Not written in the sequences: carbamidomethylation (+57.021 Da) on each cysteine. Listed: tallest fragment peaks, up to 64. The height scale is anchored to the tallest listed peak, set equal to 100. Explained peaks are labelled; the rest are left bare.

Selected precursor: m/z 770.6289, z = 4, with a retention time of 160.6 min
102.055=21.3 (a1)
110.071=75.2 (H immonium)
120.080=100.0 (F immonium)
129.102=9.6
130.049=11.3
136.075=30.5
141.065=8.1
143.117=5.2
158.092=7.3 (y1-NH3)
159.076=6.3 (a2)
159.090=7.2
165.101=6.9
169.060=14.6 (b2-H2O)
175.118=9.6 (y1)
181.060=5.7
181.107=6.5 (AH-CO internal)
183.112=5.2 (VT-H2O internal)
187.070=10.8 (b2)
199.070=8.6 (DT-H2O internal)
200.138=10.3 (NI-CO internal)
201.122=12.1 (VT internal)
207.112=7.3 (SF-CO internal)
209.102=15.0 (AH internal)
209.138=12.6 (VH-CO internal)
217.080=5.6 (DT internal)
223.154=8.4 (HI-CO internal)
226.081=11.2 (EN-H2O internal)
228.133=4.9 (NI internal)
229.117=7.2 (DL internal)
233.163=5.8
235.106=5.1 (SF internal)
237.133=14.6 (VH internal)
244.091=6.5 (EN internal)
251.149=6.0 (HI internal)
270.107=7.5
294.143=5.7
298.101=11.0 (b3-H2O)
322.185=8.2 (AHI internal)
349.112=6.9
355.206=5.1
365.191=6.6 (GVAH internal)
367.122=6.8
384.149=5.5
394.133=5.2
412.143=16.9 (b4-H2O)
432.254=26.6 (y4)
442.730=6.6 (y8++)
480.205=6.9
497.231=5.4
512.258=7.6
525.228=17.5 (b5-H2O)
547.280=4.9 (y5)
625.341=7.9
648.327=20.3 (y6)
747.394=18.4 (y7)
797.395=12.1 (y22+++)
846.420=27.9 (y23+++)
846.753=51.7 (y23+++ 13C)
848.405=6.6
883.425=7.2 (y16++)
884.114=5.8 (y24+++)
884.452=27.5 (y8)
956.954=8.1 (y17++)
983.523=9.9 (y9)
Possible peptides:
1. EGENIFGVAHIFASFNDTFVHVTDLSGR: 0.90
Modified residues: none
Calculated mass: 3078.4835 Da
Error: +1.0 ppm
Matched intensity: 80%
Species: Brugia malayi

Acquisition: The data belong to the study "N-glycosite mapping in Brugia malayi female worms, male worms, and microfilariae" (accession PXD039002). The sample was sourced from Brugia malayi. Sample conditions: material: microfilariae; time: microfilariae; treatment: PNGase F deglycosylation in 18O water; extract: total tryptic peptides (no enrichment). Digestion of the proteins employed trypsin. Acquisition details: instrument Q Exactive, fragmentation HCD.